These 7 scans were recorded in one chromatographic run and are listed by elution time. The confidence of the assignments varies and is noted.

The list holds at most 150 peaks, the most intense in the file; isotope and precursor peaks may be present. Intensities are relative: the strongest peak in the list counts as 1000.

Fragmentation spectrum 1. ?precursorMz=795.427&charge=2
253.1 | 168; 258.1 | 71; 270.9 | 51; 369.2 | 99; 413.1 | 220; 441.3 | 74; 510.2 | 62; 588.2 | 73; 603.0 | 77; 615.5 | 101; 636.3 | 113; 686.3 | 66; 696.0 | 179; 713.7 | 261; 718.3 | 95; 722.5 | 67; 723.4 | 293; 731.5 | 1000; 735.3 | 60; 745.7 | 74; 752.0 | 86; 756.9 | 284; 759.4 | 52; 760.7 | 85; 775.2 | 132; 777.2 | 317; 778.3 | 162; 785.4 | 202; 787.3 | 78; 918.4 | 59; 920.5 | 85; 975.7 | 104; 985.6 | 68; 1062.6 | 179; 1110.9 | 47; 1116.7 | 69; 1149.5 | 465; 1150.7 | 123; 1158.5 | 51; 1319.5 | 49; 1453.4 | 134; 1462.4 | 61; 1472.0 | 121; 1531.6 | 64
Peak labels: 253.1 b3-18; 258.1 y2-17; 441.3 b5; 510.2 b6-18; 588.2 y5; 615.5 b7; 696.0 y14^2; 731.5 y15^2; 759.4 b9; 918.4 y8; 975.7 y9; 985.6 b11-17; 1062.6 y10; 1149.5 y11
Sequences that fit:
- KAAGISSGSSRPN[+0.9840]TQK	uncertain, 50%
- KAAGISSGSSRPNTQ[+0.9840]K	uncertain, 40%
Localization is not certain.

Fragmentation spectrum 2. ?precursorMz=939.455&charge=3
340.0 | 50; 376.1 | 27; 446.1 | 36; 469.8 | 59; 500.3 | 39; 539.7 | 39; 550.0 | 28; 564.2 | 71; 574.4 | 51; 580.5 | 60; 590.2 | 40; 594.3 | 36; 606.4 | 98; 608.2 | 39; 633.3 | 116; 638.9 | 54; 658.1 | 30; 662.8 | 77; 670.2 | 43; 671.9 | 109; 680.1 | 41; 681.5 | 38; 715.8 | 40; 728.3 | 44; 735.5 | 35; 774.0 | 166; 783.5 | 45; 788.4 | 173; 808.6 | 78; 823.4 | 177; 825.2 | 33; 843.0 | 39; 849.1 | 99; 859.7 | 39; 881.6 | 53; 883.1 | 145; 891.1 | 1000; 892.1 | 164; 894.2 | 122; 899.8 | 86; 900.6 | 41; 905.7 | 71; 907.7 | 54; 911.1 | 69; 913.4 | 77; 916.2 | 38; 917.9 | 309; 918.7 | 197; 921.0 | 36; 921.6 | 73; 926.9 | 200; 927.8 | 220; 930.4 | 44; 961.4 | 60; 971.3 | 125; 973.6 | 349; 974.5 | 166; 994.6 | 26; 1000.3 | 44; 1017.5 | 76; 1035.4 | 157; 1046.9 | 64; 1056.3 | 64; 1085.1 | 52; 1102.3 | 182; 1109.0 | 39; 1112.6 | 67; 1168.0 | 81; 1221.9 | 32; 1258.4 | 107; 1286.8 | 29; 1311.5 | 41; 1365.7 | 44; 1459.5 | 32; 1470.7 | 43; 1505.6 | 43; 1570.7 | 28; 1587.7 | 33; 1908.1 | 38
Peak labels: 446.1 b4-18; 574.4 y5; 606.4 b11-18^2; 788.4 y7; 823.4 y22^3; 843.0 y15^2; 849.1 b15-18^2; 891.1 y16^2; 917.9 y17-18^2; 926.9 y17^2; 974.5 y9; 1017.5 b9-18; 1035.4 b9; 1112.6 y20^2; 1470.7 y13-18; 1587.7 y14
Sequences that fit:
- SM[+15.9949]DNEENKAPPVEEQKGQ[+0.9840]TIEAQAR	uncertain, 60%
- SM[+15.9949]DNEENKAPPVEEQ[+0.9840]KGQTIEAQAR	outside chance, 25%
Localization is not certain.

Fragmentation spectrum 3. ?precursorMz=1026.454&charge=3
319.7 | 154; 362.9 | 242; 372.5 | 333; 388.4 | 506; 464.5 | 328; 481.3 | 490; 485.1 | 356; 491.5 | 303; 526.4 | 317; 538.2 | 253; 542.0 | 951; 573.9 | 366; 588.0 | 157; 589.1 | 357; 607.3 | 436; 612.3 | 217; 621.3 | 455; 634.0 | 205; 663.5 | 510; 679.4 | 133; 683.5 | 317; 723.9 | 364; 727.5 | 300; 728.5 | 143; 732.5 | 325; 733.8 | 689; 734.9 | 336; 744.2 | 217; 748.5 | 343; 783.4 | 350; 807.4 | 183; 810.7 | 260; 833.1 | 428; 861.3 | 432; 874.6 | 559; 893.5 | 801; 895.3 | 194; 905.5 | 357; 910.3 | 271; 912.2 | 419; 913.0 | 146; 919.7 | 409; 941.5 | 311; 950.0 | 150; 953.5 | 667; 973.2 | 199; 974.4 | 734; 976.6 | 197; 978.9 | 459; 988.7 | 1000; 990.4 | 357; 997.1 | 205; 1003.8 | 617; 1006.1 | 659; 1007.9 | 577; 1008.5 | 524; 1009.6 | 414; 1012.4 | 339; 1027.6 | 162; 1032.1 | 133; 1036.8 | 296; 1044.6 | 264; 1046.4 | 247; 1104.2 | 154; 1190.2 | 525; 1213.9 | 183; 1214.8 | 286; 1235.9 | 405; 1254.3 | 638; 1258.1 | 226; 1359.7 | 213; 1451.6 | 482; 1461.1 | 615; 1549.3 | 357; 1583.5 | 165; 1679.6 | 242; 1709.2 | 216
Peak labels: 388.4 y3; 491.5 b4; 663.5 b6; 727.5 y7-17; 728.5 y7-17 iso1; 919.7 y26^3; 1007.9 b18^2; 1012.4 b9; 1044.6 y10-17; 1235.9 y23^2
Sequences that fit:
- RYGNDGYGENQNTGGNWMTSEPGSDRGR isolated at M+2	probable, 85%
Theoretical neutral mass: 3074.2921 Da
Cleavages seen: 7 of 27
Residues whose order the peaks leave open: R1-Y2, G3-N4, Y7-E9, N10-M18, T19-D25, R26-R28

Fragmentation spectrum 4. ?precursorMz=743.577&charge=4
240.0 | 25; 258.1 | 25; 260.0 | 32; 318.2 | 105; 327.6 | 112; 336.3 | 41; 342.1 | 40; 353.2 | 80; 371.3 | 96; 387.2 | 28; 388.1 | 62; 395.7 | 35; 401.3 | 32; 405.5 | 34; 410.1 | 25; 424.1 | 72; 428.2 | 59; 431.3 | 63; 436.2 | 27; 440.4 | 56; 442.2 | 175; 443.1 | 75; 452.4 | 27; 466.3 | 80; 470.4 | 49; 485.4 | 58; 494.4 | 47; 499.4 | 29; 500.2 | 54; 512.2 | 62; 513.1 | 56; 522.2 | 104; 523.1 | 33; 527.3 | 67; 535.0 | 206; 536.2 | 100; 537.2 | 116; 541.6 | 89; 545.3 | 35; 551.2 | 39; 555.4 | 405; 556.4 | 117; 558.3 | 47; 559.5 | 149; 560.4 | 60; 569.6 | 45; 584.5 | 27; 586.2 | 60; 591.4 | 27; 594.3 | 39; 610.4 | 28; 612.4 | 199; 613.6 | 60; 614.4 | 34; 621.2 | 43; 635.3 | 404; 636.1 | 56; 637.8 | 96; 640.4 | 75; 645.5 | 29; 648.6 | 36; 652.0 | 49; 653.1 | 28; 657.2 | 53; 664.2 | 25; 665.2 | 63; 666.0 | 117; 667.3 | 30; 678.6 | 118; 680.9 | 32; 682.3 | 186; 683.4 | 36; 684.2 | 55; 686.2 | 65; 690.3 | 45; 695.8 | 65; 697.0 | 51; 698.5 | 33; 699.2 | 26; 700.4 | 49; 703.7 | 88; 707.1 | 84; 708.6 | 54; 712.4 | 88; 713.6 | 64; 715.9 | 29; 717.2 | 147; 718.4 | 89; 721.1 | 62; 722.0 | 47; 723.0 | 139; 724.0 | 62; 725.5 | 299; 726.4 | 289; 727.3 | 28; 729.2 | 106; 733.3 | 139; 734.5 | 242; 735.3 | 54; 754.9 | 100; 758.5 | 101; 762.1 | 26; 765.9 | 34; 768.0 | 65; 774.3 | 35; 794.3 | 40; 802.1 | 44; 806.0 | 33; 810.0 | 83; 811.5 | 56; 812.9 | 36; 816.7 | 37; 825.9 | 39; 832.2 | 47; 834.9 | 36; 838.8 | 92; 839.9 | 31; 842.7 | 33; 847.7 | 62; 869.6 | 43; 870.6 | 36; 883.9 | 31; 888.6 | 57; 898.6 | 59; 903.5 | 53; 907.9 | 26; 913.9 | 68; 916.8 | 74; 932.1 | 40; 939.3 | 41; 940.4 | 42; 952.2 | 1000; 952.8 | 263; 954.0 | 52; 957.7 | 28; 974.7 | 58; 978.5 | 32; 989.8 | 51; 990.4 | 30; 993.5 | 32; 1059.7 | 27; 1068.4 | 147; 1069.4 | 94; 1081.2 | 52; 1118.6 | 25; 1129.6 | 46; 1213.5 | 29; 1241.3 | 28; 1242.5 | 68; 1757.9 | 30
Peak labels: 318.2 b3-18; 336.3 b3; 522.2 b4; 523.1 b4 iso1; 535.0 b8^2; 635.3 y15^3; 682.3 b5; 683.4 b5 iso1; 717.2 y11^2; 939.3 b7; 952.2 y15^2; 1068.4 b8; 1069.4 b8 iso1
Sequences that fit:
- HVVWC[+57.0215]QEEPMNQGAWYC[+57.0215]SQHHMR isolated at M+1	probable, 95%
Theoretical neutral mass: 2969.2367 Da
Cleavages seen: 6 of 22
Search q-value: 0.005
Residues whose order the peaks leave open: H1-V3, Q6-E7, P9-Q12, G13-R23

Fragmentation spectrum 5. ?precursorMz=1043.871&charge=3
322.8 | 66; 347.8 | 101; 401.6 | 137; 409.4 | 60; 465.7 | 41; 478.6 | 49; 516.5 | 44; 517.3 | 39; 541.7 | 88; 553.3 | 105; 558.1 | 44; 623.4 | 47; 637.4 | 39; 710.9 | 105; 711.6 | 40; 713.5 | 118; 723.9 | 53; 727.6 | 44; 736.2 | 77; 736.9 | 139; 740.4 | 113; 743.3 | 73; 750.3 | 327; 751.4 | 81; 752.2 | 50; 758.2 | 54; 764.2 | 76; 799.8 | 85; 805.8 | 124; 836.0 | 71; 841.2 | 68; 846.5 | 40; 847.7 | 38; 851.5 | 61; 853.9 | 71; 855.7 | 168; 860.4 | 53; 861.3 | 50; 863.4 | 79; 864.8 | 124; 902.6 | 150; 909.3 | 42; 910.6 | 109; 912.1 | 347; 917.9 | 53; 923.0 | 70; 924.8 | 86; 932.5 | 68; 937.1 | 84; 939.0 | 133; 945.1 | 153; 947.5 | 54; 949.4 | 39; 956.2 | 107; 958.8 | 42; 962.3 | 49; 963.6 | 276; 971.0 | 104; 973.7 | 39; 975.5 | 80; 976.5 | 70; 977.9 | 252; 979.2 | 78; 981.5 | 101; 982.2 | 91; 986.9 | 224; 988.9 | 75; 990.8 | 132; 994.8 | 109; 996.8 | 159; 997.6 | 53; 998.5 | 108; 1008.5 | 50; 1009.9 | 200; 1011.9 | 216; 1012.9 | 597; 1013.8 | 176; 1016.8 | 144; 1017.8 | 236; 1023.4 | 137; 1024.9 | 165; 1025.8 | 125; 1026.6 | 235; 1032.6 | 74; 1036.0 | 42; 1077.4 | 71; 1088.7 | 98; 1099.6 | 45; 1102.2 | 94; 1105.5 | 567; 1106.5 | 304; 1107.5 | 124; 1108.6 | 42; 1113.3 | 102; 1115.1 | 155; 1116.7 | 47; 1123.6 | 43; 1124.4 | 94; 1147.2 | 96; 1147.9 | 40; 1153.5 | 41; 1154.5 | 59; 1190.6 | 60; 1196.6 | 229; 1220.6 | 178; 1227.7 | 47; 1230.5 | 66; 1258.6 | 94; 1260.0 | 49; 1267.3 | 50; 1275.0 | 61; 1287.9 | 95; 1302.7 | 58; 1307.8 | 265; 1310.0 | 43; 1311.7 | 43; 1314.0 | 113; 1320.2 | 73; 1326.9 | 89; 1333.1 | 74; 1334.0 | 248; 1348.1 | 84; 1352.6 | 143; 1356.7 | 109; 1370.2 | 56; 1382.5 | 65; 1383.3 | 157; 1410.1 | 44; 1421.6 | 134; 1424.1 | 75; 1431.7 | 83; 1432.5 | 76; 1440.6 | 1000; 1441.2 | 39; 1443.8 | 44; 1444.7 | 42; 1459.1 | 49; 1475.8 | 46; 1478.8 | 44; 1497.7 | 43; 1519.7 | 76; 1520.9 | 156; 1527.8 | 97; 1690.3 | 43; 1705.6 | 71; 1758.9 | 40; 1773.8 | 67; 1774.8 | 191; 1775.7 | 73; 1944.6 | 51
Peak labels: 553.3 y10^2; 710.9 y13^2; 750.3 y6; 751.4 y6 iso1; 805.8 b14^2; 855.7 b15^2; 910.6 b25^3; 912.1 b16^2; 998.5 y27^3; 1012.9 b18^2; 1102.2 y20^2; 1105.5 y10; 1106.5 y10 iso1; 1154.5 b10; 1190.6 b22^2; 1220.6 y11; 1307.8 b24^2 or y12; 1421.6 b26^2; 1440.6 y26^2; 1519.7 y14
Sequences that fit:
- HLN[+0.9840]VFEGEQVNRGEVISDGPSNPHDILR	uncertain, 50%
- HLNVFEGEQVN[+0.9840]RGEVISDGPSNPHDILR	outside chance, 25%
- HLNVFEGEQ[+0.9840]VNRGEVISDGPSNPHDILR	outside chance, 10%

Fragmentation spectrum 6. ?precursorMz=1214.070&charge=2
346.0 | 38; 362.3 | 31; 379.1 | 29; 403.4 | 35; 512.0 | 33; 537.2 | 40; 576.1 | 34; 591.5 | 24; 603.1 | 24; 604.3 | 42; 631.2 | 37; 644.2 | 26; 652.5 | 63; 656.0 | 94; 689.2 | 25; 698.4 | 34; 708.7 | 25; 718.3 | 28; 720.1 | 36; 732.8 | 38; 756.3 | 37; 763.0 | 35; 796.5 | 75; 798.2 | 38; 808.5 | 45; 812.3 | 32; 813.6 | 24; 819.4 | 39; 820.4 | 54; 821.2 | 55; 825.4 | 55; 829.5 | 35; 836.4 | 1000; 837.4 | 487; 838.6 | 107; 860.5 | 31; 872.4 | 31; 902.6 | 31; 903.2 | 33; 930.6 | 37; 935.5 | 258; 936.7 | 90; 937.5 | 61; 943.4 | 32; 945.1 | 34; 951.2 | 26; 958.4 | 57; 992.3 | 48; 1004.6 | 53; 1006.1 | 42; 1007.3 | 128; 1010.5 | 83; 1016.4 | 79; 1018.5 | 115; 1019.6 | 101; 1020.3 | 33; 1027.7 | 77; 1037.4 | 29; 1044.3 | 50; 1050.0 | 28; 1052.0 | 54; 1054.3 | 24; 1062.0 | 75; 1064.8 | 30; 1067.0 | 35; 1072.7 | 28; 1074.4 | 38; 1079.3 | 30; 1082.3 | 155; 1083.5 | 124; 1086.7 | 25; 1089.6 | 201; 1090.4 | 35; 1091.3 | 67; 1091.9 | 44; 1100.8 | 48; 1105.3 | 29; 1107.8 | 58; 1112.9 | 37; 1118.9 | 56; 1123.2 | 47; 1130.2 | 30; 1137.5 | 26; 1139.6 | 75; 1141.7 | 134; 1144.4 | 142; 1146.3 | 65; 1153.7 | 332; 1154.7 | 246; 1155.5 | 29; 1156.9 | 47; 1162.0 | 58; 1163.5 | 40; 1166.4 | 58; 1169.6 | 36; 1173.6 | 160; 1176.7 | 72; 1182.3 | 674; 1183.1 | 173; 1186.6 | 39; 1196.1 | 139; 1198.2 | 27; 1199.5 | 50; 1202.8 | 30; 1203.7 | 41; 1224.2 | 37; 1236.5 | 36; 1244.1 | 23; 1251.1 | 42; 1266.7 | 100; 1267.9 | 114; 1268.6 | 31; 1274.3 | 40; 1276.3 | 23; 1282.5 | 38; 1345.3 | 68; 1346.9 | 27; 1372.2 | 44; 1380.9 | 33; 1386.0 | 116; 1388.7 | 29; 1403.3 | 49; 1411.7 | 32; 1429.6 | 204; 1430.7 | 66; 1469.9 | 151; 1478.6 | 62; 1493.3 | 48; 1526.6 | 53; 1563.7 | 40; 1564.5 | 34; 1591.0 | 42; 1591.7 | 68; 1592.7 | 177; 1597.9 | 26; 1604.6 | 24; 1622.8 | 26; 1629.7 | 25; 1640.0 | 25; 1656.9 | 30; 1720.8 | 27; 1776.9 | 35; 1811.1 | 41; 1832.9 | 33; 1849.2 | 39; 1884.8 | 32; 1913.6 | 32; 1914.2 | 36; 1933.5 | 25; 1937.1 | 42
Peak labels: 819.4 y8-17; 820.4 b7-18; 821.2 b7-17; 836.4 y8; 837.4 y8 iso1; 935.5 y9; 936.7 y9 iso1; 1144.4 b9-17; 1153.7 y11; 1154.7 y11 iso1; 1266.7 y12; 1411.7 y13-18; 1429.6 y13; 1430.7 y13 iso1; 1591.7 b13
Sequences that fit:
- SVDDYQ[+0.9840]EC[+57.0215]YLAM[+15.9949]VPSHAVVAR	probable, 90%
Theoretical neutral mass: 2426.0882 Da
Cleavages seen: 5 of 20
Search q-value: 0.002
Residues whose order the peaks leave open: S1-C8, A11-M12, P14-R21

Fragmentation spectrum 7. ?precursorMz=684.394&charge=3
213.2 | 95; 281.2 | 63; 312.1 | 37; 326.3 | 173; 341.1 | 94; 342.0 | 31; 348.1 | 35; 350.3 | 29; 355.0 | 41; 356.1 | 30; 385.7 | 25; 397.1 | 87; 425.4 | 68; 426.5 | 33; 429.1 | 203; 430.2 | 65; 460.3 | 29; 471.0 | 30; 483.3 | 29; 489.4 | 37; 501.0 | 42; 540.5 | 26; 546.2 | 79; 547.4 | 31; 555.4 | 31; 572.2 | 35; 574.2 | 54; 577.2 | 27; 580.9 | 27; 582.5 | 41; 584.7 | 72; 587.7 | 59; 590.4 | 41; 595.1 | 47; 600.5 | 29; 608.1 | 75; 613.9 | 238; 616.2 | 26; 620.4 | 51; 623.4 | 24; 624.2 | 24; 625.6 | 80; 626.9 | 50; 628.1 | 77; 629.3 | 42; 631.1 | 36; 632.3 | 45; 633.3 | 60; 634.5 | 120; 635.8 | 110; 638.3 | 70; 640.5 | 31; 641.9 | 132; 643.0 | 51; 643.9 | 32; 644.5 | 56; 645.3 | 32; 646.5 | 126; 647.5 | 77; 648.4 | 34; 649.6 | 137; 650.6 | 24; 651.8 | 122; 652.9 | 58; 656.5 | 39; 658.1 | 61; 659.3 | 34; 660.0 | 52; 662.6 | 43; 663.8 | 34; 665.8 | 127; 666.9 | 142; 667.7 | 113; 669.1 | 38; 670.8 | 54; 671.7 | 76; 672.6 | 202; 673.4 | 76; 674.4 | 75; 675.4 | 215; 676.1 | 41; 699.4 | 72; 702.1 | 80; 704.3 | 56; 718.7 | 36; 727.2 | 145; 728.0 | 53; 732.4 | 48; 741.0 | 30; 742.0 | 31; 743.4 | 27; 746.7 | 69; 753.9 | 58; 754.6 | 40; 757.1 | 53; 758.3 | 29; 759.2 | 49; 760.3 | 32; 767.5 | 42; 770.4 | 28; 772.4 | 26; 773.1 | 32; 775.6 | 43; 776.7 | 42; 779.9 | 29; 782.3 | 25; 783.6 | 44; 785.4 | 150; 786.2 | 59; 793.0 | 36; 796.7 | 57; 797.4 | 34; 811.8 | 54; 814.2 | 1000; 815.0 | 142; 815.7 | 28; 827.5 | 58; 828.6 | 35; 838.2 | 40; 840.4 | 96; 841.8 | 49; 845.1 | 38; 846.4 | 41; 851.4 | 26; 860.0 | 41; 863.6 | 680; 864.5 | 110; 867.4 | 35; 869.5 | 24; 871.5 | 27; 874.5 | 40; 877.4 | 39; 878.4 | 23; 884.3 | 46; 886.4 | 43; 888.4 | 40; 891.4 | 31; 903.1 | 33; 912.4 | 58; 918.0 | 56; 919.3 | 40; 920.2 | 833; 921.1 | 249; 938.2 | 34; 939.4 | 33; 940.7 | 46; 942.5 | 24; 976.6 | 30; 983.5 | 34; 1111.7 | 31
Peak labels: 213.2 b2; 326.3 b3; 425.4 b4; 613.9 y19^3; 770.4 y8; 785.4 y16^2; 814.2 y17^2; 827.5 y9; 828.6 y9 iso1; 863.6 y18^2; 920.2 y19^2; 983.5 b10
Sequences that fit:
- VLLVGN[+0.9840]GDDVKIGAPVVEGAK	secure, 98%
Theoretical neutral mass: 2050.1310 Da
Cleavages seen: 7 of 20
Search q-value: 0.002
Residues whose order the peaks leave open: V1-L2, N6-V10, K11-I12, A14-K21

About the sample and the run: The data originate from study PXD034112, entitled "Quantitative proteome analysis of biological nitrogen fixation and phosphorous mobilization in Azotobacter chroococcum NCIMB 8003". Sample details: organism: Azotobacter chroococcum; strain: NCIMB 8003; material: cells. Digestion of the proteins employed trypsin. MS2 spectra: CID, acquired on Orbitrap Fusion. Fragment tolerance: 0.5 m/z.